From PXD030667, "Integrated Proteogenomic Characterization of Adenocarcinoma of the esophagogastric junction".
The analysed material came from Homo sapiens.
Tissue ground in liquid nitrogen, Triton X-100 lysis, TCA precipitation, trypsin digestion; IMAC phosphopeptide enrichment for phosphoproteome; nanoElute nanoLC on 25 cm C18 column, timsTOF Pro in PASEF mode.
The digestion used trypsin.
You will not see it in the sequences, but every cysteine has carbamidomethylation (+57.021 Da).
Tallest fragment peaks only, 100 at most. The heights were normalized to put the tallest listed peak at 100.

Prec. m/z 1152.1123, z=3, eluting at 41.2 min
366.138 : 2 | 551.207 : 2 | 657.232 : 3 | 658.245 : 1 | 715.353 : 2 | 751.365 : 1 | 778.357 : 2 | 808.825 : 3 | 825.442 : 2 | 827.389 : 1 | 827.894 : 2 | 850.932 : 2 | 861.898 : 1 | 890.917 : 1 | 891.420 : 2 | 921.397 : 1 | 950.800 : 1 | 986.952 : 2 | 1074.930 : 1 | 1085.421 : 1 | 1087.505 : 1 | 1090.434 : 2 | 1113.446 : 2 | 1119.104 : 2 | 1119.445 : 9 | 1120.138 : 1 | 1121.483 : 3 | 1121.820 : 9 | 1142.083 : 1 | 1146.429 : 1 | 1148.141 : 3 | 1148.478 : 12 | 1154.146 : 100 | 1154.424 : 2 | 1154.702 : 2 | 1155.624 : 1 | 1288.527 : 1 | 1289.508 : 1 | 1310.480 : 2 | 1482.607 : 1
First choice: KLPYHLGDDAEEGEVS[Phospho]DEDS[Phospho]ADEIEDECK (0.60) / anything else (0.40)
Identified fragments: [(551.207, "y(4)"), (827.389, "b(15)^2"), (827.894, "b(15)^2 13C"), (861.898, "b(16)-H3PO4^2"), (950.800, "y(15)^2"), (1090.434, "b(19)^2"), (1119.445, "precursor-H3PO4^3"), (1146.429, "precursor-NH3^3")]